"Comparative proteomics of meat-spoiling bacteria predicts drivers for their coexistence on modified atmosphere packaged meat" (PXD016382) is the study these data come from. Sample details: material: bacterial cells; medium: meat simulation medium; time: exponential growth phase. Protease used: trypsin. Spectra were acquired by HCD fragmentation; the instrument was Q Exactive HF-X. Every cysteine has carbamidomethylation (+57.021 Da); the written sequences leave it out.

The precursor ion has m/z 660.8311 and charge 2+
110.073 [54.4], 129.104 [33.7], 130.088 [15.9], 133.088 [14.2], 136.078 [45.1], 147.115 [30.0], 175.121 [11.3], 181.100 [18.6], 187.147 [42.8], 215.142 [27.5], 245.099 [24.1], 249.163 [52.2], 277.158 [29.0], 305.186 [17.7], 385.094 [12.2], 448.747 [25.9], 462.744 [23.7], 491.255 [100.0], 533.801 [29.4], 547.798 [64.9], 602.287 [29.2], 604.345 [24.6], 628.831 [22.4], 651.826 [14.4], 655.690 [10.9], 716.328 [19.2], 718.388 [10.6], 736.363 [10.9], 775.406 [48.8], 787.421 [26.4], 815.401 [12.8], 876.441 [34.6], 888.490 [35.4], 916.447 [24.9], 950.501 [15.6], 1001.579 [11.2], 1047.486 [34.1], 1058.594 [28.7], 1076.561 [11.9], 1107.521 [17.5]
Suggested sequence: M(+15.99)PSIGTAEELEK [0.90]
Mods: oxidation on M1
Mass error: +15.0 ppm
Cleavages seen: 3 of 11
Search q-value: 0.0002
Protein: Pitrilysin family protein (RAK27_06505, A0AAW9K1V1)
Neutral mass: 1319.648 Da
Order not shown by the fragments: M1-P2, S3-I4, G5-E11
Ions assigned: 147.115 is y1, 876.441 is y8, 1076.561 is y10, 245.099 is b2, 130.088 is y1-NH3, 651.826 is precursor-H2O^2